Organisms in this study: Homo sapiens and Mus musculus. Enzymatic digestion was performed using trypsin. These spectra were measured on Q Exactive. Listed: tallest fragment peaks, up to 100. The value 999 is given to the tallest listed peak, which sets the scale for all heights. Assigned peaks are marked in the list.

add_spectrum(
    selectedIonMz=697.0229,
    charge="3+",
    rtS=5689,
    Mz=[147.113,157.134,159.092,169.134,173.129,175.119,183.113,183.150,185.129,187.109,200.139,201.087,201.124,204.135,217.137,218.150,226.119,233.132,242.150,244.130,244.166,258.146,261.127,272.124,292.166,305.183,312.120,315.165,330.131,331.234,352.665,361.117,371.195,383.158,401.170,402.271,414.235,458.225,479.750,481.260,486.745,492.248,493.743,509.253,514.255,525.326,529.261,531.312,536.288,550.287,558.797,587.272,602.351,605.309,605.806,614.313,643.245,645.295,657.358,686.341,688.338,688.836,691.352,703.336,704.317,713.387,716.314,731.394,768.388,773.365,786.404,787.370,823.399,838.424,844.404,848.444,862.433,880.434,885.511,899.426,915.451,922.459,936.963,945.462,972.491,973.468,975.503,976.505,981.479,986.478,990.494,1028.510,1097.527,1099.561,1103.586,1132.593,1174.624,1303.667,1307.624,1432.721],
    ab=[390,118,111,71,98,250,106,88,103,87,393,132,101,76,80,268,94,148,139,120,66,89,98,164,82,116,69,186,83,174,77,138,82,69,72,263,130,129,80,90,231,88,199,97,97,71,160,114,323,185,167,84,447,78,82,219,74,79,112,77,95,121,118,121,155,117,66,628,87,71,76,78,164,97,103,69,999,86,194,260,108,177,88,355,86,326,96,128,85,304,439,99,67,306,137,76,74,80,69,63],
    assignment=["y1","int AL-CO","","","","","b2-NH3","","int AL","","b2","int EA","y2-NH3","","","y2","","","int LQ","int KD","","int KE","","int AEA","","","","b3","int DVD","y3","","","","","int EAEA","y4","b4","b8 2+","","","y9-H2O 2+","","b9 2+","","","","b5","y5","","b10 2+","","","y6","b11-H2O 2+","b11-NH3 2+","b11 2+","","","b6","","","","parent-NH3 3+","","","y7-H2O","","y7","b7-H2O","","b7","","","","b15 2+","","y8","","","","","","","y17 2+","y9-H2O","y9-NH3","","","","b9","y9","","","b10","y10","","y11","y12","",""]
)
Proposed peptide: AKDVDKEEALQMEAEALAK [99%]
Modifications: none
Molecular formula: C88H149N23O33S
Calculated monoisotopic mass: 2088.0409 Da
Precursor error: +2.9 ppm
Share of listed intensity explained: 61%
Cleavages seen: 17 of 18
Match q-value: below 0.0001
Organism: Homo sapiens
Measured neutral mass: 2088.047 Da